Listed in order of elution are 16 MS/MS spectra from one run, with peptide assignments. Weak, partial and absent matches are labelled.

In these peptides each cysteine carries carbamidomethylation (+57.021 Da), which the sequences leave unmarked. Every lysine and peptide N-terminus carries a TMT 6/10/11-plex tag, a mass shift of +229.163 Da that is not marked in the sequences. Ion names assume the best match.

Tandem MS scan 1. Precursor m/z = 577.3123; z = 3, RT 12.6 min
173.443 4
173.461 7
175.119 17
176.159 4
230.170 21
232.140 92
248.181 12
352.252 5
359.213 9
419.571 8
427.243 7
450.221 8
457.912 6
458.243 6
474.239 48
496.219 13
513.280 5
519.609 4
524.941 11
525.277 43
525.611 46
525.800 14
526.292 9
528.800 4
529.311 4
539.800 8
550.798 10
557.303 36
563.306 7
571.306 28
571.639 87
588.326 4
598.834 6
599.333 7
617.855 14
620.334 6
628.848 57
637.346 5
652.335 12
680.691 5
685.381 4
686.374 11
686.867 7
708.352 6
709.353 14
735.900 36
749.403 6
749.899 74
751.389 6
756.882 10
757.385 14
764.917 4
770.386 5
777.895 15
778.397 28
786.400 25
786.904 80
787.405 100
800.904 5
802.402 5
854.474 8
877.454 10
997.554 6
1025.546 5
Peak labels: {"y1 +R": 175.12, "y2 +G": 232.14, "y4 +PE": 458.24, "y6 +PP": 652.34, "y8 +PQ": 877.45, "y9²⁺ +K": 617.86, "y10²⁺ +D(+21.98)": 686.37, "y10³⁺": 457.91, "b1 +E": 359.21, "b2 +D(+21.98)": 496.22, "b3²⁺ +K": 427.24, "b5²⁺ +PQ": 539.80, "b6²⁺ +P": 588.33, "b8²⁺ +PP": 685.38, "b9²⁺ +E": 749.90, "b10²⁺ +G": 778.40, "p-H2O³⁺": 571.31, "p-NH3³⁺": 571.64, "whole tag": 230.17}
Sequence: EDKPQPPPEGR plus a sodium ion in place of a proton (+21.982 Da), site not determined (90%)
Observed mass: 1728.915 Da

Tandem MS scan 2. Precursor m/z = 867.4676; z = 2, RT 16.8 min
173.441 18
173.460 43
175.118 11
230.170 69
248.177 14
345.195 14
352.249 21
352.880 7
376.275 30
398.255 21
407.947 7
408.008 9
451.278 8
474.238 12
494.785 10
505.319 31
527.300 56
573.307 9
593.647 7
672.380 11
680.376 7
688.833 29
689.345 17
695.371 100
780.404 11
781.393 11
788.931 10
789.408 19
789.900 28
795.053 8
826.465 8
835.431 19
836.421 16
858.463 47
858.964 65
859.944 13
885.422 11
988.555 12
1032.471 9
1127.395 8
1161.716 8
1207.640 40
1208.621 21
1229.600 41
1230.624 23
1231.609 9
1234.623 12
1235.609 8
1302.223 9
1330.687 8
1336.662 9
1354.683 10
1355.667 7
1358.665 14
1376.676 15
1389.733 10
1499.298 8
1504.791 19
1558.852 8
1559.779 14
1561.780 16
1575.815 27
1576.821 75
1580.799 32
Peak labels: {"y1 +K": 376.28, "y2 +E(+21.98)": 527.30, "y5 +END": 885.42, "y6 +F": 1032.47, "y7 +K": 1389.73, "y7²⁺": 695.37, "b1 +D": 345.20, "b6": 1207.64, "b7 +E(+21.98)": 1358.67, "p-H2O²⁺": 858.46, "p-NH3²⁺": 858.96, "whole tag": 230.17}
Sequence: DKFENDEK plus a sodium ion in place of a proton (+21.982 Da), site not determined (90%)
Observed mass: 1732.921 Da

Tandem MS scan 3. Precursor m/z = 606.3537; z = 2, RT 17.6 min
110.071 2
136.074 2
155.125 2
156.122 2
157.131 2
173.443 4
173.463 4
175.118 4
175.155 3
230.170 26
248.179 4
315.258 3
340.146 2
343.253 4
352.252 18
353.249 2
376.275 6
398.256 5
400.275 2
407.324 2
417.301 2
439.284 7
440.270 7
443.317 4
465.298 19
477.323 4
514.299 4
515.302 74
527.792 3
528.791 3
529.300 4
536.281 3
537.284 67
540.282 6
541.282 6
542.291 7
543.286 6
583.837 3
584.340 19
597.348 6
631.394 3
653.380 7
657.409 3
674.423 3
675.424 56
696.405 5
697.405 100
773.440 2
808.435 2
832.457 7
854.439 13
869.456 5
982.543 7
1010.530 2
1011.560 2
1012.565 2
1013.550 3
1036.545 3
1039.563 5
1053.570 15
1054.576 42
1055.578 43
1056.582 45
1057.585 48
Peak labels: {"y1 +K": 376.28, "y2 +T": 477.32, "y4 +PT": 675.42, "y6 +GD(+21.98)": 869.46, "b1 +L": 343.25, "b2 +G": 400.28, "b3 +D(+21.98)": 537.28, "y4-H2O": 657.41, "a1": 315.26, "p-H2O²⁺": 597.35, "whole tag": 230.17}
Sequence: LGDPTTK with a sodium ion in place of a proton (+21.982 Da); the site is not settled (90%)
Observed mass: 1210.693 Da

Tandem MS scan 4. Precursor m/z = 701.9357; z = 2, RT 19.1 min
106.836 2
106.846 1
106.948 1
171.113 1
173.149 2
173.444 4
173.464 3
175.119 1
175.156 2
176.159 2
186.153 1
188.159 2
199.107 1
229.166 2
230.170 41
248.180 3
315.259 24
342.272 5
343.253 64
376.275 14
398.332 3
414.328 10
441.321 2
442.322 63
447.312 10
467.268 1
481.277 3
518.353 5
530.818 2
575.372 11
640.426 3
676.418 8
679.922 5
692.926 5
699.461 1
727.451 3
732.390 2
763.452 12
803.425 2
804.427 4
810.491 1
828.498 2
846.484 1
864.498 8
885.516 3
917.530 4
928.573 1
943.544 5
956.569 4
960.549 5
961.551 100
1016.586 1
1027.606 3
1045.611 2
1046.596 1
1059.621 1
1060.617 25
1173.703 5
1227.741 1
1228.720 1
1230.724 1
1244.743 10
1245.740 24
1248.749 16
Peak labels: {"y1 +K": 376.28, "y2 +A": 447.31, "y3 +A": 518.35, "y4 +G": 575.37, "y5 +T": 676.42, "y6 +S": 763.45, "y7 +T": 864.50, "y8 +P": 961.55, "y8²⁺": 481.28, "y9 +V": 1060.62, "y9²⁺": 530.82, "b1 +I": 343.25, "b2 +V": 442.32, "b4 +PT": 640.43, "b5 +S": 727.45, "b6 +T": 828.50, "b7 +G": 885.52, "b8 +A": 956.57, "b9 +A": 1027.61, "y7-H2O": 846.48, "y8-H2O": 943.54, "b6-H2O": 810.49, "a1": 315.26, "a2": 414.33, "a5": 699.46, "p-H2O²⁺": 692.93, "PT-CO internal": 171.11, "PT internal": 199.11, "whole tag": 230.17}
Sequence: IVPTSTGAAK (99%)
Modifications: only the fixed ones
Mass error: -2.0 ppm
Observed mass: 1401.857 Da

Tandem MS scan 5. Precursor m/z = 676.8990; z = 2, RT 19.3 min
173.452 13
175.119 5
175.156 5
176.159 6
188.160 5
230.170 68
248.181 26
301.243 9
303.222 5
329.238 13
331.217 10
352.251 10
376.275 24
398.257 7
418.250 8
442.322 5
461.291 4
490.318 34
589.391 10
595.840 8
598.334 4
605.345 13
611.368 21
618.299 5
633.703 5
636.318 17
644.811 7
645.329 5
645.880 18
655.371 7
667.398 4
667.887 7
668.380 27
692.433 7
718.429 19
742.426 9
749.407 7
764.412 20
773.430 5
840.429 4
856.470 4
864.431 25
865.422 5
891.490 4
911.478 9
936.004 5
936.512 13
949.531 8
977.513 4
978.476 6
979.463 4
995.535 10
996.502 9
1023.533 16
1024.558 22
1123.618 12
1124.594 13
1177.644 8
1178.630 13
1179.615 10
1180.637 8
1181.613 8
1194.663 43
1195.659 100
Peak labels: {"y1 +K": 376.28, "y3 +NV": 589.39, "y5 +ND(+21.98)": 840.43, "y6 +A": 911.48, "y7 +L": 1024.56, "b1 +V": 329.24, "b2 +L": 442.32, "b5 +AND(+21.98)": 764.41, "b7 +NV": 977.51, "a1": 301.24, "a7": 949.53, "p-H2O²⁺": 667.89, "p-NH3²⁺": 668.38, "whole tag": 230.17}
Sequence: VLANDNVK, carrying a sodium ion in place of a proton (+21.982 Da) at an undetermined site (90%)
Observed mass: 1351.783 Da

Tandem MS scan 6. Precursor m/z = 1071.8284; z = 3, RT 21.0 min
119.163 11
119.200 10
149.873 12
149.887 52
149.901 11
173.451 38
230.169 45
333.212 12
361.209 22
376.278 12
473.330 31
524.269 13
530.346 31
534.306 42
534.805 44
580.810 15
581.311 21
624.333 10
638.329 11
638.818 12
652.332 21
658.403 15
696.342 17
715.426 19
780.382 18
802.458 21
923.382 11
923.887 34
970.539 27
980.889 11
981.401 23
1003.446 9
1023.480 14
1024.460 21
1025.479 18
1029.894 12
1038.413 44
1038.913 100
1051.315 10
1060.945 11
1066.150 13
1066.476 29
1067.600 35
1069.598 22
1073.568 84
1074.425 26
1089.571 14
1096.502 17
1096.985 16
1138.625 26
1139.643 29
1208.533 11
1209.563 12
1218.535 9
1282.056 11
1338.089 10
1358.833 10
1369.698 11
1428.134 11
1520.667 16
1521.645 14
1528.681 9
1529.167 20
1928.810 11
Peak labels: {"y1 +K": 376.28, "y2 +P": 473.33, "y3 +G": 530.35, "y5 +GA": 658.40, "y6 +G": 715.43, "y7 +S": 802.46, "y9 +PA": 970.54, "y10 +P": 1067.60, "y10²⁺": 534.31, "y11 +A": 1138.63, "y12²⁺ +D(+21.98)": 638.33, "y20²⁺": 1003.45, "b1 +M": 361.21, "b2 +Y": 524.27, "b3 +Q": 652.33, "b5 +GA": 780.38, "b8 +GGE": 1023.48, "b11 +AGG": 1208.53, "b15": 1520.67, "a1": 333.21, "a3": 624.33, "p-NH3³⁺": 1066.15, "whole tag": 230.17, "y10²⁺ M+1": 534.81, "p-NH3³⁺ M+1": 1066.48}
Sequence: MYQGAGGEAGGPGASGMDDDAPPASGGAGPK + a sodium ion in place of a proton (+21.982 Da) (site open) (90%)
Observed mass: 3212.463 Da

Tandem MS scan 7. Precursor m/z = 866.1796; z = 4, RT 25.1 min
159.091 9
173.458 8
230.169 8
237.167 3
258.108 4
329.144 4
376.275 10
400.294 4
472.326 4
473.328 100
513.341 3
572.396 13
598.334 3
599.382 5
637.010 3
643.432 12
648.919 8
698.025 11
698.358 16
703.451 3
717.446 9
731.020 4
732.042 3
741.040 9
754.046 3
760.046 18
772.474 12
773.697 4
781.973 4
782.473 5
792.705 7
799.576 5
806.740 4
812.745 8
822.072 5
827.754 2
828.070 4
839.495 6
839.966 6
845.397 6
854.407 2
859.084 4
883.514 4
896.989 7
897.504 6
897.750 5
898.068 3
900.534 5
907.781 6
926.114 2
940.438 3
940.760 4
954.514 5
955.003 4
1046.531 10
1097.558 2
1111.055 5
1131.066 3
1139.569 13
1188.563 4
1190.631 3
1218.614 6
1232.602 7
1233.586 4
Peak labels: {"y1 +K": 376.28, "y2 +P": 473.33, "y2²⁺": 237.17, "y3 +V": 572.40, "y4 +A": 643.43, "y5 +E": 772.47, "y6 +Q": 900.53, "b3 +LVK": 799.58, "b3²⁺": 400.29, "b5²⁺ +PE": 513.34, "b7²⁺ +AT": 599.38, "b8²⁺ +V": 648.92, "b9²⁺ +H": 717.45, "b10²⁺ +E": 781.97, "b11²⁺ +D": 839.50, "b12²⁺ +D": 896.99, "b12³⁺": 598.33, "b13²⁺ +D": 954.51, "b16³⁺ +S(+79.97)DE": 773.70, "b17²⁺ +G": 1188.56, "b17³⁺": 792.71, "b20³⁺ +WQE": 940.44, "y6-NH3": 883.51, "b15-H3PO4²⁺": 1046.53, "b16-H3PO4²⁺": 1111.06, "b17-H3PO4²⁺": 1139.57, "b18-H3PO4²⁺": 1232.60, "QE internal": 258.11, "QEA internal": 329.14, "imm W": 159.09, "whole tag": 230.17, "b10²⁺ M+1": 782.47}
Sequence: LVKPEATVHEDDDS(+79.97)DEGWQEAVPK (95%)
Modifications: phosphorylation on S14
Mass error: -3.3 ppm
Observed mass: 3460.689 Da

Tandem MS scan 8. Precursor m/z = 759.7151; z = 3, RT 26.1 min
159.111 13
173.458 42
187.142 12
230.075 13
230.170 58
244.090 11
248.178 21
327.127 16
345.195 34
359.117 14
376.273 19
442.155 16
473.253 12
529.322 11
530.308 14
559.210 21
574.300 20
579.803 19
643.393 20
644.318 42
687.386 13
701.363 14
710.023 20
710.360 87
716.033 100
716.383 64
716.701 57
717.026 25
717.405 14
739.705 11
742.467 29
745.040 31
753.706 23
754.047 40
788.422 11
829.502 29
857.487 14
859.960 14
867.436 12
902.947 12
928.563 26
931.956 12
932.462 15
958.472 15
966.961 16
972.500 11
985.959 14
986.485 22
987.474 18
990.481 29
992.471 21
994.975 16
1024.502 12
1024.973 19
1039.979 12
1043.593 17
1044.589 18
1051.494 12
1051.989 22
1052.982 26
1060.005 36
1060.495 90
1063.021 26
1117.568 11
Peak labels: no assignments
Sequence: unknown
Observed mass: 2276.123 Da

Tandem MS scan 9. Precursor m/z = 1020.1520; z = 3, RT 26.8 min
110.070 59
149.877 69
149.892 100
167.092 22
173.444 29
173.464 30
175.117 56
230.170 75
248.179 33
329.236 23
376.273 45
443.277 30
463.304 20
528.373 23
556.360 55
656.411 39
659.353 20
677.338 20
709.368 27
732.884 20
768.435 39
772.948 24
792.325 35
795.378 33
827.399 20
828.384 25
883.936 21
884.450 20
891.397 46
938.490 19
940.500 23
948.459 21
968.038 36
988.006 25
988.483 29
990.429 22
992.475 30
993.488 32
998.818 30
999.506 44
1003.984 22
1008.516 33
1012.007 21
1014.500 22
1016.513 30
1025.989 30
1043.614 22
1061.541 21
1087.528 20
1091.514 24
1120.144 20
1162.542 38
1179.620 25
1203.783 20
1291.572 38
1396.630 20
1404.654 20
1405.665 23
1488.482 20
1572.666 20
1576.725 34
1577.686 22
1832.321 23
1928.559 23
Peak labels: {"y1 +R": 175.12, "y7": 792.33, "y8 +V": 891.40, "y10 +TV": 1091.51, "y11 +A": 1162.54, "y12 +E": 1291.57, "y13 +I": 1404.65, "y15 +GD": 1576.73, "b1 +V": 329.24, "b2 +N": 443.28, "b3 +L": 556.36, "b5 +PN(+0.98)": 768.44, "b7 +GD": 940.50, "b8 +M(+15.99)": 1087.53, "b14²⁺": 827.40, "b15²⁺ +I": 883.94, "b16²⁺ +E": 948.46, "b10-CH4SO": 1179.62, "b18-NH3²⁺": 1025.99, "a3": 528.37, "imm H": 110.07, "whole tag": 230.17, "y13 M+1": 1405.67}
Sequence: VNLPN(+0.98)GDM(+15.99)VGHTGDIEATVVACEAADR as its M+1 isotope (90%)
Modifications: deamidation on N5 and oxidation on M8
Observed mass: 3057.434 Da (M+1 peak)

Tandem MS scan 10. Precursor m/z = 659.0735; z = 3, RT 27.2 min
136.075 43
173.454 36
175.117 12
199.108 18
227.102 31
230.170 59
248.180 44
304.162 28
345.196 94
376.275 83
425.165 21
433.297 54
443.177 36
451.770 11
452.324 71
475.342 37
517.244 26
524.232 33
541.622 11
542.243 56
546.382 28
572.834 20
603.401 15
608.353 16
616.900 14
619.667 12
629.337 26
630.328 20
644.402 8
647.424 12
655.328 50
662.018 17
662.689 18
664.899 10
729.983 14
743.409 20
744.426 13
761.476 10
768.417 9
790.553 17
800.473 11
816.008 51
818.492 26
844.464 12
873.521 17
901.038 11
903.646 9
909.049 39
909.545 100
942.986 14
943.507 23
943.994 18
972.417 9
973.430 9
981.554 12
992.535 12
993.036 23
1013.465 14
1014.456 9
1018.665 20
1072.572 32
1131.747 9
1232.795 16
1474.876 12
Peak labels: {"y1 +K": 376.28, "y3 +GK": 790.55, "y4²⁺ +I": 452.32, "y5 +D": 1018.67, "y6 +I": 1131.75, "y7 +T": 1232.80, "y7²⁺": 616.90, "y9²⁺ +II": 729.98, "y11²⁺ +GD": 816.01, "b1 +N(+0.98)": 345.20, "b3 +GD": 517.24, "b4 +I": 630.33, "b5 +I": 743.41, "b6 +T": 844.46, "b8 +ID": 1072.57, "b11²⁺ +IGK": 800.47, "whole tag": 230.17}
Sequence: N(+0.98)GDIITIDIGKK (98%)
Modifications: deamidation on N1
Mass error: +0.9 ppm
Observed mass: 1974.199 Da

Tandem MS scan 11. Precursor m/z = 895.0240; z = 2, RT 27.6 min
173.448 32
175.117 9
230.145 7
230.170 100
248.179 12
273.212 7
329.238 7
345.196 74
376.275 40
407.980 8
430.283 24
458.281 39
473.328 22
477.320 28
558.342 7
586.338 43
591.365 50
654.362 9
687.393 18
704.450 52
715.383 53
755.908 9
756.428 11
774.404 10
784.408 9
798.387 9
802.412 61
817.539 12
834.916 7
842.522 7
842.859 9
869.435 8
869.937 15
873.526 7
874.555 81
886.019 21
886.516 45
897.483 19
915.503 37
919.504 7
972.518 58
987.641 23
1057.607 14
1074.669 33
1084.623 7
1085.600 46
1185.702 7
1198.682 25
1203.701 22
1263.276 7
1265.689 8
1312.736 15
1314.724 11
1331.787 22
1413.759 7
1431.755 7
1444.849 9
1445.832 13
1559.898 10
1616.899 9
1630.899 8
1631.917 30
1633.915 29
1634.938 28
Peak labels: {"y1 +K": 376.28, "y2 +T": 477.32, "y3 +N": 591.37, "y4 +I": 704.45, "y5 +I": 817.54, "y6 +G": 874.56, "y7 +I": 987.64, "y8 +S": 1074.67, "y9 +E": 1203.70, "y10 +Q": 1331.79, "y11 +I": 1444.85, "b1 +D": 345.20, "b2 +I": 458.28, "b3 +Q": 586.34, "b4 +E": 715.38, "b5 +S": 802.41, "b6 +I": 915.50, "b7 +G": 972.52, "b8 +I": 1085.60, "b9 +I": 1198.68, "b10 +N": 1312.74, "b11 +T": 1413.76, "y9-H2O": 1185.70, "b5-H2O": 784.41, "b6-H2O": 897.48, "a2": 430.28, "a3": 558.34, "a8": 1057.61, "p-H2O²⁺": 886.02, "p-NH3²⁺": 886.52, "whole tag": 230.17}
Sequence: DIQESIGIINTK (99%)
Modifications: only the fixed ones
Mass error: -3.6 ppm
Observed mass: 1788.033 Da

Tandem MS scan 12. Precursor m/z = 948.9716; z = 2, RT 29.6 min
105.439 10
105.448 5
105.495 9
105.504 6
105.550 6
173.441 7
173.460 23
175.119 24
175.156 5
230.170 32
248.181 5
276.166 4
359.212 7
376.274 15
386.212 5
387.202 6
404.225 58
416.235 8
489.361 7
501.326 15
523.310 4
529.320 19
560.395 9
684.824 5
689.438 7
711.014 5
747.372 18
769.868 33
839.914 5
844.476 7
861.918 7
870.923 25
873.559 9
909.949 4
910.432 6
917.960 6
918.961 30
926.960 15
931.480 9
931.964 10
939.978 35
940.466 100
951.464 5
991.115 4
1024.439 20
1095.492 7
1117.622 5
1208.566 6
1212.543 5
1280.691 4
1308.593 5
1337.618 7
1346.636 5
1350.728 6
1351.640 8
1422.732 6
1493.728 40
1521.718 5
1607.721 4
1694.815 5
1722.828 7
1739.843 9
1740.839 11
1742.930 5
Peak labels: {"y1 +R": 175.12, "y2 +T": 276.17, "y3 +Q": 404.23, "y12²⁺": 684.82, "y14²⁺ +GL": 769.87, "b1 +E": 359.21, "b2 +G": 416.24, "b3 +L": 529.32, "b6 +PAF": 844.48, "b12": 1493.73, "b14 +QT": 1722.83, "y3-H2O": 386.21, "y3-NH3": 387.20, "y14-NH3": 1521.72, "a3": 501.33, "p-H2O²⁺": 939.98, "p-NH3²⁺": 940.47, "whole tag": 230.17}
Sequence: EGLPAFPMGNIDQTR and a sodium ion in place of a proton (+21.982 Da), position not fixed by the fragments (90%)
Observed mass: 1895.929 Da

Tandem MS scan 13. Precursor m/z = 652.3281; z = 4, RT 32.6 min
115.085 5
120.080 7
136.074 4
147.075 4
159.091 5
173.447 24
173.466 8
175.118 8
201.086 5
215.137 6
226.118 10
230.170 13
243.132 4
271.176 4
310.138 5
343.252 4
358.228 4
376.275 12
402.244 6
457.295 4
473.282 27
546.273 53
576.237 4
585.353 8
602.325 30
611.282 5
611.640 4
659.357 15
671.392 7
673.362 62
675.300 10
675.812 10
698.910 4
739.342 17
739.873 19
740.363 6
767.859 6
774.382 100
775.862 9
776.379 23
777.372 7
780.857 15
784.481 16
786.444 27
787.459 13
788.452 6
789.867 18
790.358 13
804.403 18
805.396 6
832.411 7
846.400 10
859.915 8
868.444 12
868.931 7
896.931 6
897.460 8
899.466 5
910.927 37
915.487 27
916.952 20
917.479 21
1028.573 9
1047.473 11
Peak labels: {"y1 +R": 175.12, "y3 +NL": 402.24, "y4 +A": 473.28, "y5 +E": 602.33, "y6 +A": 673.36, "y7 +I": 786.44, "y8 +E": 915.49, "y9 +L": 1028.57, "y14²⁺": 804.40, "y16²⁺ +PQ": 916.95, "b3 +NSD": 546.27, "b4 +I": 659.36, "b5 +D": 774.38, "y2-NH3": 271.18, "y15-NH3²⁺": 859.92, "AE internal": 201.09, "TL internal": 215.14, "PQ internal": 226.12, "LE internal": 243.13, "PQE(+21.98)AQ internal": 576.24, "whole tag": 230.17}
Sequence: NSDIDPQEAQQTLEIAEANLR and a sodium ion in place of a proton (+21.982 Da), position not fixed by the fragments (90%)
Observed mass: 2605.283 Da

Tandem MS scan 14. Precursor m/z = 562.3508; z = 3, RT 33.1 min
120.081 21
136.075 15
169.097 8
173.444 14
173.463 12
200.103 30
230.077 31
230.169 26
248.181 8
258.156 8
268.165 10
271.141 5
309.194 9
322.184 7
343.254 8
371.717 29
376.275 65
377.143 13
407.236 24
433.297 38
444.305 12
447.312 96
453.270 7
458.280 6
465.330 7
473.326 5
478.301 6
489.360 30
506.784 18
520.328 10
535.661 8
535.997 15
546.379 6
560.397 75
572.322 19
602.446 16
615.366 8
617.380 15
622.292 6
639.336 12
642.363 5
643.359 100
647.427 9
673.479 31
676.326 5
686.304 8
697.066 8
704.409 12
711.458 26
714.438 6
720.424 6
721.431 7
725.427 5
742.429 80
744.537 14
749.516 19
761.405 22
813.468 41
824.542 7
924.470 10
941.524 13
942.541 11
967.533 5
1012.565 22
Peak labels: {"y1 +K": 376.28, "y2 +A": 447.31, "y3 +L": 560.40, "y4 +L": 673.48, "b1 +I": 343.25, "b2 +N(+0.98)": 458.28, "b3 +N": 572.32, "b4 +A": 643.36, "b5 +V": 742.43, "b6 +A": 813.47, "b7 +Q": 941.52, "b8 +A": 1012.57, "a4": 615.37, "a5": 714.44, "AQ internal": 200.10, "N(+0.98)N internal": 230.08, "AQA internal": 271.14, "whole tag": 230.17}
Sequence: IN(+0.98)NAVAQALLAK (95%)
Modifications: deamidation on N2
Mass error: +1.0 ppm
Observed mass: 1684.031 Da

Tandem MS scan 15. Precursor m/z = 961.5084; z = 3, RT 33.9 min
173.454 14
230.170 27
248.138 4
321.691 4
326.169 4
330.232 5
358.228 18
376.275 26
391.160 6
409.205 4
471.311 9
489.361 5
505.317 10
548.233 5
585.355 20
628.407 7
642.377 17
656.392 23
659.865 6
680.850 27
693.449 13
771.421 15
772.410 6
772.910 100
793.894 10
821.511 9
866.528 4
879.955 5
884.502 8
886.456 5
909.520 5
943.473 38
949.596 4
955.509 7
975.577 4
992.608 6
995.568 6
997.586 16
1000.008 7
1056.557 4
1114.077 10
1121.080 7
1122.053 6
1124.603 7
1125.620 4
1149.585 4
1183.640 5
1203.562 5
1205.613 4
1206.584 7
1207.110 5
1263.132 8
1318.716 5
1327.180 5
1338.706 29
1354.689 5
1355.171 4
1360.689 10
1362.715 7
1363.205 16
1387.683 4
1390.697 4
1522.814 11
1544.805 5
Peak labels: no assignments
Sequence: no peptide assigned
Observed mass: 2881.503 Da

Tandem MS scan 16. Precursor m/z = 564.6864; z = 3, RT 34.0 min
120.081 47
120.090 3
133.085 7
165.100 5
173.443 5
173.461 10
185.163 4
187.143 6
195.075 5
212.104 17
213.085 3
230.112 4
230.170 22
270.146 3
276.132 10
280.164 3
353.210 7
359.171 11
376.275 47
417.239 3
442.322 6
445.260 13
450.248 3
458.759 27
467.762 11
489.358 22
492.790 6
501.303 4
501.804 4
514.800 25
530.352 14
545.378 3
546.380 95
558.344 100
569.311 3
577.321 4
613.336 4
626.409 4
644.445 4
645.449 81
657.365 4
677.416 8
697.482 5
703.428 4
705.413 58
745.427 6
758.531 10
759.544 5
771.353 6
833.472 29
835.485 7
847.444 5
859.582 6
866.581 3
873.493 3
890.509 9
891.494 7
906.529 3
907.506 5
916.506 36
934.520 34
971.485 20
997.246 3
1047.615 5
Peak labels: {"y1 +K": 376.28, "y2 +L": 489.36, "y3 +G": 546.38, "y4 +V": 645.45, "y5 +I": 758.53, "y6 +T": 859.58, "y11²⁺": 703.43, "b3 +GTG": 445.26, "b4 +L": 558.34, "b5 +F": 705.41, "b6 +Q": 833.47, "b7 +T": 934.52, "b7-H2O": 916.51, "a4": 530.35, "a5": 677.42, "a7": 906.53, "QT-H2O internal": 212.10, "QT internal": 230.11, "FQ internal": 276.13, "imm F": 120.08, "whole tag": 230.17}
Sequence: GTGLFQTIVGLK (99%)
Modifications: only the fixed ones
Mass error: -0.8 ppm
Observed mass: 1691.037 Da

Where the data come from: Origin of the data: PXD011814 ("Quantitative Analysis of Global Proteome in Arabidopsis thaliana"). In terms of species, the sample is from Arabidopsis thaliana. Experimental condition: material: seedling. Digestion of the proteins employed trypsin. MS2 spectra: HCD, acquired on Q Exactive.